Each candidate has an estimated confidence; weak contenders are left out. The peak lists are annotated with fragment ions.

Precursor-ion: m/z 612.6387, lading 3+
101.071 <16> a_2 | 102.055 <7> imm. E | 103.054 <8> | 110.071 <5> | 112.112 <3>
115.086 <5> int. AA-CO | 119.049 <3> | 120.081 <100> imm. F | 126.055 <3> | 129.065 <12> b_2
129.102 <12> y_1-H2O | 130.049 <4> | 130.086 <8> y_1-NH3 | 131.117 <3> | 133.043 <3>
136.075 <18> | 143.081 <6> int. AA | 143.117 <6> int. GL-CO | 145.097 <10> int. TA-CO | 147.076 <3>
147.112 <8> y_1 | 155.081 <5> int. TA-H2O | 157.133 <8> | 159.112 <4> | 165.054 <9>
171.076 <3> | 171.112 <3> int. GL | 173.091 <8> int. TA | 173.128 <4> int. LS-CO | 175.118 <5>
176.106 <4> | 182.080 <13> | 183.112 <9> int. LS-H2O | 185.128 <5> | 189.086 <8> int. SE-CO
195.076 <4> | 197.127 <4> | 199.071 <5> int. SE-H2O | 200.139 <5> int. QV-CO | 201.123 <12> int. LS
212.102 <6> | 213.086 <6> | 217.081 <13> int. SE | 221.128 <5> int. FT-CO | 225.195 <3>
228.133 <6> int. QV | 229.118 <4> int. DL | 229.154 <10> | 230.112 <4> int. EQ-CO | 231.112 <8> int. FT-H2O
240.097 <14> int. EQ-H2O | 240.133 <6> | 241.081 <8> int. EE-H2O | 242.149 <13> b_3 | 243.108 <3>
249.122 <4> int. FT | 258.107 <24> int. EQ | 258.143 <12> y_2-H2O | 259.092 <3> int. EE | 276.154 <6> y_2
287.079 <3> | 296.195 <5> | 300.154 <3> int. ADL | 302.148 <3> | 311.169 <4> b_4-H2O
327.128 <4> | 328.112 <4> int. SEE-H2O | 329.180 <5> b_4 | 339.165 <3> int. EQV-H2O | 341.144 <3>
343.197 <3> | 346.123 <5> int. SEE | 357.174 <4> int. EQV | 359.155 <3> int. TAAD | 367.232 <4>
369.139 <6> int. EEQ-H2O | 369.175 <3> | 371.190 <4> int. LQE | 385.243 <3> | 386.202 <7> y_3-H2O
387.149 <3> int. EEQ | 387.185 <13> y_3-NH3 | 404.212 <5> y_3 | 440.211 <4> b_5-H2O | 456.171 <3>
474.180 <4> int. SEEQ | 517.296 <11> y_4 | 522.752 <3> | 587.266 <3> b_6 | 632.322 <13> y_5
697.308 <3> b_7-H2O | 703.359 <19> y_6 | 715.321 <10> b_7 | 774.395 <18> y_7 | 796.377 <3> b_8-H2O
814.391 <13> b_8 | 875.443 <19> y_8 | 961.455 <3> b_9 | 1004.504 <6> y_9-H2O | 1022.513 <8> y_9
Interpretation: AGLSEEQVFTAADLQEK
Estimated probability: 99%
Could also be: none in contention
Theoretical neutral mass: 1834.8949 Da
Matched intensity: 76%
Cleavages seen: 14 of 16
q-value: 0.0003
Species: Brugia malayi
Measured neutral mass: 1834.894 Da

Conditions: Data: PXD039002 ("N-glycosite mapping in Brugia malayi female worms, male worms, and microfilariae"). The sample was prepared from Brugia malayi. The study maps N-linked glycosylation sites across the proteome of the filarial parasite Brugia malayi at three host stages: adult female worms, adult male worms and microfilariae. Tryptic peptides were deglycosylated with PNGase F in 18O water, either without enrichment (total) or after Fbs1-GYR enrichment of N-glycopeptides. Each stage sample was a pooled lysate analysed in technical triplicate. The sample: material: microfilariae; time: microfilariae; treatment: PNGase F deglycosylation in 18O water; extract: total tryptic peptides (no enrichment). Proteins were subjected to digestion with trypsin. The mass spectrometer used was Q Exactive, with HCD as the fragmentation method.